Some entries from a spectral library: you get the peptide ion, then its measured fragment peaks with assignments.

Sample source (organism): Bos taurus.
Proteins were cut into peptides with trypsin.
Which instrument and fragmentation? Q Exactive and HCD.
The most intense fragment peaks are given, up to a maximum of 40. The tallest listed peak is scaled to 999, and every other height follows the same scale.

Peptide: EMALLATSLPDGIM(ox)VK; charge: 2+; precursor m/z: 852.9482
- 1260.677 : 266 y12
- 1147.604 : 515 y11
- 1083.612 : 158
- 1076.561 : 495 y10
- 1012.569 : 121 y10-64
- 978.463 : 117
- 976.518 : 118
- 975.527 : 346 y9
- 888.488 : 215 y8
- 836.382 : 228
- 835.393 : 248
- 809.391 : 375
- 775.400 : 856 y7
- 711.400 : 243 y7-64
- 632.328 : 156
- 629.322 : 153 b6
- 623.315 : 765
- 596.813 : 140
- 563.323 : 237 y5
- 540.282 : 145 b5-18
- 516.244 : 128
- 507.212 : 141
- 445.210 : 324 b4
- 427.200 : 226 b4-18
- 417.215 : 114 a4
- 399.204 : 146
- 360.153 : 132
- 332.126 : 463 b3
- 330.167 : 153
- 314.116 : 155 b3-18
- 303.986 : 367
- 261.090 : 167 b2
- 249.160 : 117
- 244.166 : 149
- 233.094 : 143 a2
- 201.123 : 167 int. SL
- 199.179 : 150
- 175.119 : 999
- 173.128 : 246 int. SL-28
- 147.112 : 267 y1
Certainty: confident

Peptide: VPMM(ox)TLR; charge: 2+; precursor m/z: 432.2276
- 764.378 : 202 y6
- 717.386 : 30
- 700.381 : 166 y6-64
- 680.324 : 60
- 678.355 : 29
- 667.323 : 325 y5
- 662.362 : 64
- 621.384 : 356
- 618.322 : 168
- 603.328 : 201 y5-64
- 591.322 : 26
- 566.257 : 35
- 536.287 : 168 y4
- 524.331 : 73
- 472.288 : 142 y4-64
- 444.256 : 48
- 411.246 : 199
- 389.250 : 85 y3
- 382.693 : 999 y6^2
- 373.688 : 29 y6-18^2
- 350.694 : 253 y6-64^2
- 334.165 : 26 y5^2
- 312.180 : 44
- 311.195 : 401
- 304.162 : 61
- 243.132 : 30
- 229.100 : 65
- 219.149 : 95
- 215.139 : 256
- 211.144 : 57
- 201.106 : 109
- 197.128 : 106 b2
- 183.149 : 142
- 175.119 : 127 y1
- 173.128 : 39
- 169.133 : 76 a2
- 159.077 : 30
- 157.133 : 66
- 153.102 : 61
- 147.112 : 39
Certainty: confident